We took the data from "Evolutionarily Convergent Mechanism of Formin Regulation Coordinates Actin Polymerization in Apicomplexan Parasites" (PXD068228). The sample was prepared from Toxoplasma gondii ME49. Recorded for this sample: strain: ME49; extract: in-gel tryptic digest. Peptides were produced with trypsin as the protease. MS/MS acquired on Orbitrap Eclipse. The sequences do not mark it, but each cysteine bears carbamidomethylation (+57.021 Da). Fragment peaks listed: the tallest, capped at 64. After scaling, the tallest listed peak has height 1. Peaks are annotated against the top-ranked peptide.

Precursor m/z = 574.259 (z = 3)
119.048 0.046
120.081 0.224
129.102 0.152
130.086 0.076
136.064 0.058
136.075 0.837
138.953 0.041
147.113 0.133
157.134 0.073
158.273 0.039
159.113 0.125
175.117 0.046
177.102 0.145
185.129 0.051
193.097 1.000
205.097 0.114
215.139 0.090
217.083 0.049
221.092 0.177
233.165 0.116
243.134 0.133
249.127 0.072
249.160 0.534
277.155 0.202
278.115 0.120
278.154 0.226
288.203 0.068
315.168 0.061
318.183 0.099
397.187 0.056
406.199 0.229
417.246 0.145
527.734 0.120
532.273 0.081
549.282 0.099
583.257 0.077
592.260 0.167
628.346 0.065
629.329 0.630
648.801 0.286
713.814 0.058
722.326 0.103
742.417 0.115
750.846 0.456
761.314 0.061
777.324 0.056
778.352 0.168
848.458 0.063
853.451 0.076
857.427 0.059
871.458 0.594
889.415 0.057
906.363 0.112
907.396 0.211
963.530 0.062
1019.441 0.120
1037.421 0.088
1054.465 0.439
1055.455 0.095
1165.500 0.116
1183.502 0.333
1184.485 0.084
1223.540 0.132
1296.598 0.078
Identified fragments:
y1	147.113
y2	278.154
y4	549.282
y6	778.352
y7	907.396
y8	1054.465
y8²⁺	527.734
y9	1183.502
y9²⁺	592.260
y10	1296.598
y10²⁺	648.801
y12²⁺	750.846
b2	221.092
b3	278.115
y1-H2O	129.102
y1-NH3	130.086
y9-H2O	1165.500
y9-H2O²⁺	583.257
y11-NH3²⁺	713.814
a2	193.097
internal-GF-CO	177.102
internal-GF	205.097
internal-IE-CO	215.139
internal-IE	243.134
internal-GFI	318.183
imm(F)	120.081
imm(Y)	136.075
Sequence: GYGFIEFENDRDMK
Confidence: 99%
Modifications: none
Calculated mass: 1719.7563 Da
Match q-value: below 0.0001
Source protein: RNA recognition motif-containing protein (TGME49_205180, A0A125YJ39)
Measured neutral mass: 1719.755 Da